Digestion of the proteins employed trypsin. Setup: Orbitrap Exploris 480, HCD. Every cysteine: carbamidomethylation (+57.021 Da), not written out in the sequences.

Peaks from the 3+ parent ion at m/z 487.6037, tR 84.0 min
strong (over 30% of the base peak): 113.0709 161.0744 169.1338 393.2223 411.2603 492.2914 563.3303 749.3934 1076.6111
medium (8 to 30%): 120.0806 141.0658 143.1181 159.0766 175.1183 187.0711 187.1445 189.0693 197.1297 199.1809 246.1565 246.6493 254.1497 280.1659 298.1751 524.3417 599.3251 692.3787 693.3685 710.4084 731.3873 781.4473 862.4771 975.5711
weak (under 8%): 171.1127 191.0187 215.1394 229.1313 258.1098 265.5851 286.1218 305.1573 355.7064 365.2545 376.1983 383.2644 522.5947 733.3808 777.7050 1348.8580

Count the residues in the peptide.
Peptide length = 14 residues.

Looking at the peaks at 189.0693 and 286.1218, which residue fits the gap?
The gap equals 97.0525 and corresponds to proline (P), which has a residue mass of 97.0528.

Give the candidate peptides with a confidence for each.
GMPVTLIGEAVFAR (prob. 0.99)

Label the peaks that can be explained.
y1 (175.1183) | y2 (246.1565) | y3 (393.2223) | y4 (492.2914) | y4^2 (246.6493) | y5 (563.3303) | y6 (692.3787) | y7 (749.3934) | y8 (862.4771) | y9 (975.5711) | y10 (1076.6111) | b2 (189.0693) | b3 (286.1218) | b6 (599.3251) | y2-NH3 (229.1313) | y3-NH3 (376.1983) | y7-H2O (731.3873) | a2 (161.0744) | int(IG-CO) (143.1181) | int(GE-CO) (159.0766) | int(PV-CO) (169.1338) | int(IG) (171.1127) | int(GE) (187.0711) | int(TL-CO) (187.1445) | int(PV) (197.1297) | int(TL) (215.1394) | int(GEA) (258.1098) | int(PVT-H2O) (280.1659) | int(PVT) (298.1751) | int(PVTL) (411.2603) | int(PVTLI) (524.3417) | imm(F) (120.0806)

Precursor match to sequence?
The error is +2.4 ppm relative to the theoretical m/z of 487.6025.